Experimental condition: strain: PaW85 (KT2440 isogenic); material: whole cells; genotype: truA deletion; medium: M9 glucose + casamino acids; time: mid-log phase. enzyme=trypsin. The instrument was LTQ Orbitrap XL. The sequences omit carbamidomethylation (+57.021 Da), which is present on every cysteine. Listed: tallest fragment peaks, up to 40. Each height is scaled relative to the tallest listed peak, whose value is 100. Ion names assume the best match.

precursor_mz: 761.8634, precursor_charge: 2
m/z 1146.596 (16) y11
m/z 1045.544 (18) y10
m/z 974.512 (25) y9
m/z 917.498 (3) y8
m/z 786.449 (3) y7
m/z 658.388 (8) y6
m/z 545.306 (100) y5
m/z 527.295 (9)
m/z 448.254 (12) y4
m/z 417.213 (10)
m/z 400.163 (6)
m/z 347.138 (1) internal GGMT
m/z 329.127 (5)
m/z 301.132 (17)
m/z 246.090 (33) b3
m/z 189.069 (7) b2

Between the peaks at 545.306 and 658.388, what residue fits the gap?
For a gap of 113.082, the match is leucine or isoleucine (L/I), with residue mass 113.084.

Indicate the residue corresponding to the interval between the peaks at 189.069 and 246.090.
A gap of 57.021 fits glycine (G), residue mass 57.021.

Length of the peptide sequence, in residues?
Length: 15 residues.

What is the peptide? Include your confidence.
- MGGMTAGMQLPPGFK [high]

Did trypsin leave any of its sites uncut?
No missed cleavages.

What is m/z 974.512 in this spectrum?
m/z 974.512 corresponds to y9, i.e. the last 9 residues (GMQLPPGFK), charge 1+.